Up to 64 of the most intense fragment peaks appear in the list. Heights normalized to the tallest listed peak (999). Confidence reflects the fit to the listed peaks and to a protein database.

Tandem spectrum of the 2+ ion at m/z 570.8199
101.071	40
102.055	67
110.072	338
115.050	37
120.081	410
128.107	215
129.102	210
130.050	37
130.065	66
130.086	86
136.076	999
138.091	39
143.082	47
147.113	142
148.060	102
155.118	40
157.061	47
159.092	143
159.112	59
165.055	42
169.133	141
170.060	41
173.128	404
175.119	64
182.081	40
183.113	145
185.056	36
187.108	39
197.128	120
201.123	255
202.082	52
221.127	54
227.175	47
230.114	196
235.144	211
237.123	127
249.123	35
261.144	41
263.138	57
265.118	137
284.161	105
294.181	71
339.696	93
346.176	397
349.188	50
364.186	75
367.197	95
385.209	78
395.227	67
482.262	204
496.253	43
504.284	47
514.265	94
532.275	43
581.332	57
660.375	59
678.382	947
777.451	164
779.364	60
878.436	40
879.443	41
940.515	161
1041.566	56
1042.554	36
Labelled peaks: {"147.113": "y1+ +K", "294.181": "y2+ +F", "395.227": "y3+ +T", "482.262": "y4+ +S", "581.332": "y5+ +V", "678.382": "y6+ +P", "339.696": "y6++", "777.451": "y7+ +V", "940.515": "y8+ +Y", "1041.566": "y9+ +T", "201.123": "b2+ +VT", "364.186": "b3+ +Y", "129.102": "y1-H2O+", "130.086": "y1-NH3+", "660.375": "y6-H2O+", "183.113": "b2-H2O+", "346.176": "b3-H2O+", "173.128": "a2+", "159.112": "int(VS-CO)", "169.133": "int(VP-CO)", "187.108": "int(VS)", "197.128": "int(VP)", "221.127": "int(TF-CO)", "235.144": "int(YV-CO)", "237.123": "int(TY-CO)", "249.123": "int(TF)", "263.138": "int(YV)", "265.118": "int(TY)", "284.161": "int(PVS)", "385.209": "int(PVST)", "532.275": "int(PVSTF)", "120.081": "F immonium", "136.076": "Y immonium"}
Sequence: VTYVPVSTFK (prob. 99%)
PTMs: none | Chemical formula: C55H85N11O15 | Calculated mass: 1139.6227 Da | Mass error: +2.3 ppm | Backbone bonds with an ion: 9 of 9 | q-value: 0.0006 | Protein match: Large ribosomal subunit protein eL31 (RpL31, Q9V597) | Residues: 103-112 | Specificity: one end was not made by the enzyme | Order not shown by the fragments: none

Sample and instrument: Sample organism: Drosophila melanogaster. Digestion protease: trypsin. Recorded with HCD fragmentation (instrument: Q Exactive).